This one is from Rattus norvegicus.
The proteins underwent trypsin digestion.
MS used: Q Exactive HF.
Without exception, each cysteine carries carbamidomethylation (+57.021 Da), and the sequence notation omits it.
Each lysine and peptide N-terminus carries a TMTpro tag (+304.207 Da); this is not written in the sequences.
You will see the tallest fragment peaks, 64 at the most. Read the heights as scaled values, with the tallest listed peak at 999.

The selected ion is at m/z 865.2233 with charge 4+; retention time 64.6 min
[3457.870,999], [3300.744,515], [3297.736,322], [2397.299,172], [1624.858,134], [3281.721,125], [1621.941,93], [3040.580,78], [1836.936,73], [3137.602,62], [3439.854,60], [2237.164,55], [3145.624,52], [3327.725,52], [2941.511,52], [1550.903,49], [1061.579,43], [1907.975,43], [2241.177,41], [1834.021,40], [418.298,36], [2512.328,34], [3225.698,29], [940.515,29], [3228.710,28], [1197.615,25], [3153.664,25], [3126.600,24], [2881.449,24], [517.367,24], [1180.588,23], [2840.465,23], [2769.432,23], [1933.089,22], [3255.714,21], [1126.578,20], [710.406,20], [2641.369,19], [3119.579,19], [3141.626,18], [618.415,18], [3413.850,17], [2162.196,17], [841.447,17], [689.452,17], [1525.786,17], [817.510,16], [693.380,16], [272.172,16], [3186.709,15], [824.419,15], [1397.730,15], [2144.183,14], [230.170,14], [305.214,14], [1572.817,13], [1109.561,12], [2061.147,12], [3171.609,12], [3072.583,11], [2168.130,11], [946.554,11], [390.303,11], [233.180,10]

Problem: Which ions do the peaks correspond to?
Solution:
y2: 272.17
intact tag: 305.21
a1: 390.30
b1: 418.30
b2: 517.37
b3: 618.42
b4: 689.45
y6-NH3: 693.38
y6: 710.41
b5: 817.51
y7-NH3: 824.42
y7: 841.45
y8: 940.52
b6: 946.55
b7: 1061.58
y10-NH3: 1109.56
y10: 1126.58
y11-NH3: 1180.59
y11: 1197.62
y13: 1397.73
y14: 1525.79
b9: 1550.90
b10: 1621.94
y15: 1624.86
b12: 1834.02
y17: 1836.94
y18: 1907.98
b13: 1933.09
b14: 2061.15
b15-H2O: 2144.18
b15: 2162.20
y20: 2397.30
y21: 2512.33
y22: 2641.37
y23: 2769.43
y24: 2840.47
y25: 2941.51
y26: 3040.58
b25: 3186.71
precursor: 3457.87

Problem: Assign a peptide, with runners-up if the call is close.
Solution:
- IVTAQEN[+0.9840]GKAPDVQTVAGEVMGPQRPR	0.99

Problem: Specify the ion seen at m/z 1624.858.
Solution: mz=1624.858; ion=y15; description=the last 15 residues (VQTVAGEVMGPQRPR), charge 1+

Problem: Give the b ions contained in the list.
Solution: b1, b2, b3, b4, b5, b6, b7, b9, b10, b12, b13, b14, b15 and b25.

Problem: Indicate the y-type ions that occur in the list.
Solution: y2, y6, y7, y8, y10, y11, y13, y14, y15, y17, y18, y20, y21, y22, y23, y24, y25 and y26.

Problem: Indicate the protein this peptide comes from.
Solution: WD repeat-containing protein 44 (Wdr44, Q9R037), residues 307 to 333.